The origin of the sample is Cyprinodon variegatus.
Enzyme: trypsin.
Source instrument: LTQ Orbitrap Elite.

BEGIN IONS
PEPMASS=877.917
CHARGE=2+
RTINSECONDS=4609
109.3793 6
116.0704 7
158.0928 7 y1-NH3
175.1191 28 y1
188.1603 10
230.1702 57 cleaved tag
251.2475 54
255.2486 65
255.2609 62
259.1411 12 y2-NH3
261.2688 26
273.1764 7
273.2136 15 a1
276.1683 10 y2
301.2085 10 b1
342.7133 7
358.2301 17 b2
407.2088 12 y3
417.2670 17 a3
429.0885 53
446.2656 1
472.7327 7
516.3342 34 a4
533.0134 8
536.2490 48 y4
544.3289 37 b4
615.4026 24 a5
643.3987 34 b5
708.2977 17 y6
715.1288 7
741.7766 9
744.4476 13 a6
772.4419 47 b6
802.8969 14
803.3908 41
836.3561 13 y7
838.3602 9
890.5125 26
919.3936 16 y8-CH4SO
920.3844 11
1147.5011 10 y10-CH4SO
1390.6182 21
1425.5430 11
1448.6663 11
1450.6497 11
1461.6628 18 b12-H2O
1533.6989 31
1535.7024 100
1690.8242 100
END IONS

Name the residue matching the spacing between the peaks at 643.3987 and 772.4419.
The peaks are 129.0432 apart, matching glutamate (E) with residue mass 129.0426.

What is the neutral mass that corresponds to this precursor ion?
It comes to 1753.819 Da, via (m/z − 1.00728) × 2.

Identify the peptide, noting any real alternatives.
#1 (tmt)-AGSVVEM(ox)QGDEMTR (99%)

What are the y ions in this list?
y1, y2, y3, y4, y6 and y7.